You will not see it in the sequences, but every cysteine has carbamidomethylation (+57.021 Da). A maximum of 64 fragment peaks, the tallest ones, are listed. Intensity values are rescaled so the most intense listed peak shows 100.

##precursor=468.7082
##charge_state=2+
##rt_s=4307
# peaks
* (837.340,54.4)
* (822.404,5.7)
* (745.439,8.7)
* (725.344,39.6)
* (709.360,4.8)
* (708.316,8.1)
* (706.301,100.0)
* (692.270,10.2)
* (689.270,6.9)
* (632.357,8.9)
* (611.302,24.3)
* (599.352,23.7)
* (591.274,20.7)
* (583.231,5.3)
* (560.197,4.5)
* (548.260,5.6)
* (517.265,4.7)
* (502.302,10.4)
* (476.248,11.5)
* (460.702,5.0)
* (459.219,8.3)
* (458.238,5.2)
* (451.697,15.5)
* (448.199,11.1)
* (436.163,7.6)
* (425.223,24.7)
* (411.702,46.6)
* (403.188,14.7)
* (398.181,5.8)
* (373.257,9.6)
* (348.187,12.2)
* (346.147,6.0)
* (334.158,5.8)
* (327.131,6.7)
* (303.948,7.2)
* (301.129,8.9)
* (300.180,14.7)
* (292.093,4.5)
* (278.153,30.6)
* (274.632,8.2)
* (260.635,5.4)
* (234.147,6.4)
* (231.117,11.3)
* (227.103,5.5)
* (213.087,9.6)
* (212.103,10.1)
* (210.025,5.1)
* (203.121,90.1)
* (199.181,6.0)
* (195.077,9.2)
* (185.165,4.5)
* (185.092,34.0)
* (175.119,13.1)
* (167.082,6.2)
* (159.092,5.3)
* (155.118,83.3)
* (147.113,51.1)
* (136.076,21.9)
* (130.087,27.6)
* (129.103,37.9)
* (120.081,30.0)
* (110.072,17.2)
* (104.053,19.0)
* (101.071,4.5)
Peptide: VMDDQNSK (0.99)
Formula: C36H61N11O16S
Error: +0.0 ppm
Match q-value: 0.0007
Precursor neutral mass: 935.402 Da
Order not fixed by the main ion series: none
Labelled peaks: 101.07 imm(Q), 104.05 imm(M), 129.10 y1-H2O, 130.09 y1-NH3, 147.11 y1, 203.12 a2, 231.12 b2, 234.15 y2, 346.15 b3, 348.19 y3, 458.24 y4-H2O, 459.22 y4-NH3, 476.25 y4, 591.27 y5, 689.27 y6-NH3, 706.30 y6, 837.34 y7

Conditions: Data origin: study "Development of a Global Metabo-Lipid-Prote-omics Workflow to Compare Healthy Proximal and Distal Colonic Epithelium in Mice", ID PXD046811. Source organism: Mus musculus. Digestion protease: trypsin. Fragmentation was carried out by HCD, with Q Exactive HF-X as the instrument.